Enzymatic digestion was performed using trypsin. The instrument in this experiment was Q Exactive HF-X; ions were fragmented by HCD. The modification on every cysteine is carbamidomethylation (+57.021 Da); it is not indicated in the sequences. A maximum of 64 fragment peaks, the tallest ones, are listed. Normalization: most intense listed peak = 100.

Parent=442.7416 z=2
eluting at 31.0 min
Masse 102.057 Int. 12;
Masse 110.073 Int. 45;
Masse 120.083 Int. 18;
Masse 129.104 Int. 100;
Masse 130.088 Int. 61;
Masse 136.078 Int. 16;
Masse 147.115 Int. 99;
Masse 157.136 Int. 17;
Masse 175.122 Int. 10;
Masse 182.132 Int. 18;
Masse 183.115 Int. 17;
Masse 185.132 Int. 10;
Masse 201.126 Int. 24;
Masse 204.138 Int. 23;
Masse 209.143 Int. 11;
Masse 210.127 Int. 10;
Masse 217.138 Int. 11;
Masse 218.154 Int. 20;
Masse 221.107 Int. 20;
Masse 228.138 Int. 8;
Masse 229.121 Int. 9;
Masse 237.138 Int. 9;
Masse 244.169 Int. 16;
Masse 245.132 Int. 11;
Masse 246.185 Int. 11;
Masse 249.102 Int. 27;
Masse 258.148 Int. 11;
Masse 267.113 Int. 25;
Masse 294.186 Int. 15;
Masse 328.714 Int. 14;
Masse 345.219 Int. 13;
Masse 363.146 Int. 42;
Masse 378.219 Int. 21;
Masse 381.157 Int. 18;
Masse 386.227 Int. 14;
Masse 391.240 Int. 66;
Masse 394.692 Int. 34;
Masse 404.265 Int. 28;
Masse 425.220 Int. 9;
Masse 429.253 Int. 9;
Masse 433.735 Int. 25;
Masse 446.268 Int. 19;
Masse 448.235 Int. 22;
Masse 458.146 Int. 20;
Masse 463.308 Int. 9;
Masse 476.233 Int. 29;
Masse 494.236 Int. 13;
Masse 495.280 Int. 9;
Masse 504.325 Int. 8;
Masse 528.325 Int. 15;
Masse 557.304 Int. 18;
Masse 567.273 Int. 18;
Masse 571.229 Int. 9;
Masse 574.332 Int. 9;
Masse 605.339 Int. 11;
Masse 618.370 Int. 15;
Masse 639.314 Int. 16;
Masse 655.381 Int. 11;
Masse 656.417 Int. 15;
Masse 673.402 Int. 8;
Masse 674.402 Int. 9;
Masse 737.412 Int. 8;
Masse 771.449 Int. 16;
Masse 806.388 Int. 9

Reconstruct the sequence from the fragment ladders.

The neutral mass of the precursor (m/z 442.7416, 2+) is 883.469 Da.

With water plus a proton (19.018) as the starting point, the y ladder from the C-terminus reads:
y1 147.115: +128.097 = K
y2 294.186: +147.071 = F
y3 391.240: +97.054 = P
y4 504.325: +113.085 = L/I
y5 618.370: +114.045 = N
Last y ion to MH+: 266.11 = perhaps E + H (order unknown)

b series from the N-terminal end, starting value H+ (1.007):
b2 267.113: +266.106 = perhaps E + H (order unknown)
b3 381.157: +114.044 = N

Sequence with mass gaps: <266.106>NLPFK. L = Leu or Ile.

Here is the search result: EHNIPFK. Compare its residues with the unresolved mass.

- EH: calculated 266.102, observed 266.106
Peptide mass: 883.455 Da (calculated).

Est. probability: 0.99
Annotated peaks: 147.115 y1, 294.186 y2, 391.240 y3, 504.325 y4, 618.370 y5, 378.219 y6^2+, 267.113 b2, 381.157 b3, 129.104 y1-H2O, 130.088 y1-NH3, 249.102 b2-H2O, 363.146 b3-H2O, 476.233 b4-H2O, 102.057 a1, 433.735 parent-H2O^2+, 217.138 internal-PF-CO, 228.138 internal-NI, 245.132 internal-PF, 110.073 H immonium, 120.083 F immonium